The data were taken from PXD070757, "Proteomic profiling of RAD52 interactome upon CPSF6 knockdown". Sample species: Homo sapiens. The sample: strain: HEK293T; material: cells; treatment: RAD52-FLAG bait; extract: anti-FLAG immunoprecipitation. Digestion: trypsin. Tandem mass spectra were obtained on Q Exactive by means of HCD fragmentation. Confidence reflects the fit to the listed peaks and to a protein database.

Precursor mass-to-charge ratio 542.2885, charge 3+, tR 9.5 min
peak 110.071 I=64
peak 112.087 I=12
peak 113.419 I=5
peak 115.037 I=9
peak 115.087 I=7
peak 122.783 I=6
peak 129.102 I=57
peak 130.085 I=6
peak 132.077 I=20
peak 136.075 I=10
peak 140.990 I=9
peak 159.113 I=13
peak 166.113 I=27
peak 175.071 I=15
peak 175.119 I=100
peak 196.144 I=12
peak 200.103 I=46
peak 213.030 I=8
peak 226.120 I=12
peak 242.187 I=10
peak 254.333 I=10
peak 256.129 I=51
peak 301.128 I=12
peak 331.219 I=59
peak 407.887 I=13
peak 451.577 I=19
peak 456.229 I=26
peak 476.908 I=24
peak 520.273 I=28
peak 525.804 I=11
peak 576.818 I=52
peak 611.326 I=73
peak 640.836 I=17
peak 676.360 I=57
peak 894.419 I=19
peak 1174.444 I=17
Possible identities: {"SSVAQIKPSSGHDRR": "99%"}
Modified residues: none; Chemical formula: C66H113N25O23; Error: -0.3 ppm; Bond coverage: 8 of 14; Source protein: Pre-mRNA-splicing factor CWC22 homolog (CWC22, Q9HCG8); Location: 3-17; Residues whose order the peaks leave open: P8-D13
Peak labels: 175.12 -> y1 | 331.22 -> y2 | 166.11 -> y2 2+ | 456.23 -> y8 2+ | 520.27 -> y9 2+ | 576.82 -> y10 2+ | 640.84 -> y11 2+ | 676.36 -> y12 2+ | 175.07 -> b2 | 894.42 -> y8-NH3 | 256.13 -> b3-H2O | 200.10 -> int(AQ) | 242.19 -> int(IK) | 110.07 -> H immonium | 112.09 -> R-NH3 immonium